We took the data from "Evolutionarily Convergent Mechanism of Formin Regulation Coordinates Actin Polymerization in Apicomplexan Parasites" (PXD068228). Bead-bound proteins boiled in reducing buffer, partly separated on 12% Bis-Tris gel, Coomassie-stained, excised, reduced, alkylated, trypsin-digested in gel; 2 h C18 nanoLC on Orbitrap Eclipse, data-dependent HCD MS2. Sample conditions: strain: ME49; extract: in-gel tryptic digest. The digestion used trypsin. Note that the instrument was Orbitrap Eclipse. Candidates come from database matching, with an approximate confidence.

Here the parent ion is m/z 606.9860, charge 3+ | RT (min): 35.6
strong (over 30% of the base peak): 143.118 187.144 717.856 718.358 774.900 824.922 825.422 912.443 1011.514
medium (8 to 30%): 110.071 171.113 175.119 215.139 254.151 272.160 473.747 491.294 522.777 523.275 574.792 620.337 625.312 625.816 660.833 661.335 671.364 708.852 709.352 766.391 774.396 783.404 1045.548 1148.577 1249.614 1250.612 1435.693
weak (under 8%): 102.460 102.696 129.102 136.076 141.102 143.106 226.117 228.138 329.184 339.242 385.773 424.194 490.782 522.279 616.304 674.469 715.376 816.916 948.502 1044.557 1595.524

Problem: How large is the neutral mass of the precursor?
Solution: 1817.936 Da [(m/z − 1.00728) × 3].

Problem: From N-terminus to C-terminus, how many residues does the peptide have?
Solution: Residues: 16.

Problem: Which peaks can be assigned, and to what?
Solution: 175.119 [y1] | 491.294 [y4] | 620.337 [y5] | 783.404 [y6] | 912.443 [y7] | 1011.514 [y8] | 1148.577 [y9] | 574.792 [y9++] | 1249.614 [y10] | 625.312 [y10++] | 660.833 [y11++] | 717.856 [y12++] | 774.396 [y13++] | 824.922 [y14++] | 171.113 [b2] | 272.160 [b3] | 616.304 [y10-H2O++] | 708.852 [y12-H2O++] | 254.151 [b3-H2O] | 143.118 [a2] | 187.144 [int IT-CO] | 215.139 [int IT] | 329.184 [int TIN] | 424.194 [int NATH] | 110.071 [Imm-H] | 136.076 [Imm-Y] | 625.816 [y10++ M+1] | 709.352 [y12-H2O++ M+1] | 718.358 [y12++ M+1] | 1250.612 [y10 M+1]

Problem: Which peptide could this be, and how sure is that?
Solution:
1. GITINATHVEYETSKR, probability 99%

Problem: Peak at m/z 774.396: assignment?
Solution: Assignment for m/z 774.396: y13++, i.e. the last 13 residues (INATHVEYETSKR), charge 2+.

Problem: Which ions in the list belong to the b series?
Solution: b2 and b3.

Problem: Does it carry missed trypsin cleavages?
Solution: 1, on the C-terminal side of K15.

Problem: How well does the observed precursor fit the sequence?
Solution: The theoretical m/z is 606.9830, which gives an error of +4.9 ppm.